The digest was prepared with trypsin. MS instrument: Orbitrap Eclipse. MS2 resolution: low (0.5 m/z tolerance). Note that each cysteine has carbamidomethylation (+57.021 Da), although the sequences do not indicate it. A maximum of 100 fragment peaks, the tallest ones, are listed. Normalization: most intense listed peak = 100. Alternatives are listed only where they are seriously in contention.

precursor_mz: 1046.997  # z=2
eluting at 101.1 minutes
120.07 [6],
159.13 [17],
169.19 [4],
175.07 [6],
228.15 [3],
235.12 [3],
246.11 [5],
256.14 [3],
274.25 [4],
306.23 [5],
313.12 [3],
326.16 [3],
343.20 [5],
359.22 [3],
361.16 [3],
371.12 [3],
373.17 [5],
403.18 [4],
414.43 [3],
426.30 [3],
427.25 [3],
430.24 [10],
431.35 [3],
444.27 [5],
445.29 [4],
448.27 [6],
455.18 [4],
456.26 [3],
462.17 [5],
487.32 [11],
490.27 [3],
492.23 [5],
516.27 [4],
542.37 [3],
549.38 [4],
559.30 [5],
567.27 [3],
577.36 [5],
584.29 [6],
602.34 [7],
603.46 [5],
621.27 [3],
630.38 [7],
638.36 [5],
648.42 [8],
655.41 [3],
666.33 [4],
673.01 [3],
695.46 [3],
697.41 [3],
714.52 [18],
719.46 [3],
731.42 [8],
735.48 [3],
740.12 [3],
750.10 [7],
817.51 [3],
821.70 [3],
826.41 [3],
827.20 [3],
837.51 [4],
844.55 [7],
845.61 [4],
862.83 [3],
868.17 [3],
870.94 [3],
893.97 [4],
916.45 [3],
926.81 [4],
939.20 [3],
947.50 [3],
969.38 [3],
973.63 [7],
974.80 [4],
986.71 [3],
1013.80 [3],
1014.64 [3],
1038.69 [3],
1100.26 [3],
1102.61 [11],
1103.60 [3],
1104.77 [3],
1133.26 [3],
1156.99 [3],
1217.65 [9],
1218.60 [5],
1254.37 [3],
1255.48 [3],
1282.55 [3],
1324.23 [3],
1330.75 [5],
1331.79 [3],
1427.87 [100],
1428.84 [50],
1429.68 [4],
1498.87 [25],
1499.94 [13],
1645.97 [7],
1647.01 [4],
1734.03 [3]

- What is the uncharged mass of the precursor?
  It comes to 2091.979 Da, via (m/z − 1.00728) × 2.

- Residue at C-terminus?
  Arginine, symbol R.

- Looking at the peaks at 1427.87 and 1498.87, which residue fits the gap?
  The residue matching the gap of 71.00 is alanine (A), residue mass 71.04.

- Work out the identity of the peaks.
  - y2 +AR, 246.11
- y4 +LQ, 487.32
- y5 +D, 602.34
- y6 +E, 731.42
- y7 +L, 844.55
- y9 +EE, 1102.61
- y10 +D, 1217.65
- y11 +L, 1330.75
- y12 +P, 1427.87
- y13 +A, 1498.87
- y14 +F, 1645.97
- b3 +SSW, 361.16
- b4 +S, 448.27
- b6 +FA, 666.33
- y2-H2O, 228.15
- b3-H2O, 343.20
- b4-H2O, 430.24
- b5-H2O, 577.36
- b6-H2O, 648.42
- a5, 567.27
- a6, 638.36
- a7, 735.48
- y12^2 or y6-NH3, 714.52
- immonium F, 120.07
- immonium W, 159.13
- b4-H2O M+1, 431.35
- y7 M+1, 845.61
- y9 M+1, 1103.60
- y10 M+1, 1218.60
- y11 M+1, 1331.79
- y12 M+1, 1428.84
- y13 M+1, 1499.94
- y14 M+1, 1647.01

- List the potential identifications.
  SSWSFAPLDEELEDLQAR, secure